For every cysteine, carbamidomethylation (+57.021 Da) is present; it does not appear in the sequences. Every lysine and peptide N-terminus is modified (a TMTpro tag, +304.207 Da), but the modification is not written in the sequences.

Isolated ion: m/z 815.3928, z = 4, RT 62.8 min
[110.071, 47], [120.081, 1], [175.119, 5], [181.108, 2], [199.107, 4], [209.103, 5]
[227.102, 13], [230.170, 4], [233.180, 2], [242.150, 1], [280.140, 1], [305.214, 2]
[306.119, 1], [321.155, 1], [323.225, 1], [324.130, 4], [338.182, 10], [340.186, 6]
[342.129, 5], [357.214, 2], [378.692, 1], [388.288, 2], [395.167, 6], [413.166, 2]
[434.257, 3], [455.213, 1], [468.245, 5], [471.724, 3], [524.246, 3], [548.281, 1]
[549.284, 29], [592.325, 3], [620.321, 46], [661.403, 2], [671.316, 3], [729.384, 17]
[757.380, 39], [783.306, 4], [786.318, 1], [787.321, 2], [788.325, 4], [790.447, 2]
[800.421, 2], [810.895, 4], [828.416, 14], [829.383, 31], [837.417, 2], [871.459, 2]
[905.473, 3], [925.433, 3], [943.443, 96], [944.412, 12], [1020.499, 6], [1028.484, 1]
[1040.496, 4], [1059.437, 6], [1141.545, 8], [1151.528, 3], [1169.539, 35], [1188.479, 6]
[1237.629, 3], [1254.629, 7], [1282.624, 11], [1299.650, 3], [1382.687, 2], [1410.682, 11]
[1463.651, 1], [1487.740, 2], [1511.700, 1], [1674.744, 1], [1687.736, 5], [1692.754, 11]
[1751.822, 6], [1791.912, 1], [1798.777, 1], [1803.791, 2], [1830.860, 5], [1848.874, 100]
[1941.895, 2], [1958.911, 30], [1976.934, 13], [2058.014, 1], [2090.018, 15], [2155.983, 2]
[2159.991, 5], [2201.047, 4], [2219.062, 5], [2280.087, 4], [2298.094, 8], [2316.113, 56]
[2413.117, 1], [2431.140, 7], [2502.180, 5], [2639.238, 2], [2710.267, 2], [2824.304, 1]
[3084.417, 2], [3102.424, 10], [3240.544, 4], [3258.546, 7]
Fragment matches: 1848.874: y13; 943.443: b6; 2316.113: y17; 110.071: Imm-H; 620.321: b3; 757.380: b4; 1169.539: b8; 829.383: y7; 1958.911: y14-H2O; 549.284: b2; 729.384: a4; 2090.018: y15; 828.416: b5; 1976.934: y14; 227.102: int. PE; 944.412: y8; 1282.624: b9; 1410.682: b10; 338.182: y2; 1141.545: a8; 1254.629: a9; 2431.140: y18; 3258.546: precursor; 340.186: int. PEI; 1751.822: y12; 1188.479: y10; 1059.437: y9; 395.167: int. DAHA; 1020.499: int. PMKEDD; 468.245: int. PEIQ; 1830.860: y13-H2O; 209.103: int. AH; 2219.062: y16; 342.129: int. DPE; 2502.180: y19; 175.119: y1; 810.895: y11(2+); 1040.496: b7; 324.130: int. DAH; 199.107: int. PE-CO; 2201.047: y16-H2O; 905.473: int. PMKED; 592.325: a3; 671.316: y5; 434.257: b1; 925.433: b6-H2O; 524.246: y4; 1151.528: b8-H2O; 3084.417: b22; 305.214: tag ion; 2710.267: y21; 661.403: int. PMK; 2639.238: y20; 800.421: a5; 790.447: int. PMKE; 1382.687: a10; 413.166: int. ADPE; 181.108: int. AH-CO; 280.140: int. AHA; 120.081: Imm-F; 321.155: y2-NH3; 455.213: int. DPEI; 242.150: int. IQ
ID: EDAHADPEIQPMKEDDGTFGEYR
Certainty: 99%
Mods: only the fixed ones
Formula: C128[13C]14H214N32[15N]4O49S
Precursor error: -0.3 ppm
Intensity explained: 88%
Bonds covered: 20 of 22
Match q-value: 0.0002

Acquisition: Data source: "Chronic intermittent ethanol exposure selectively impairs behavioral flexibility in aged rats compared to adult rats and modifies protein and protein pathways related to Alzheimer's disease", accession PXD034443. Material from Rattus norvegicus was analysed. The sample: material: hippocampus; time: young adult (8 weeks old at start); tmt mix: ethanol gavage and water gavage rats; fraction: 5. Proteolytic enzyme: trypsin. The instrument in this experiment was Q Exactive HF.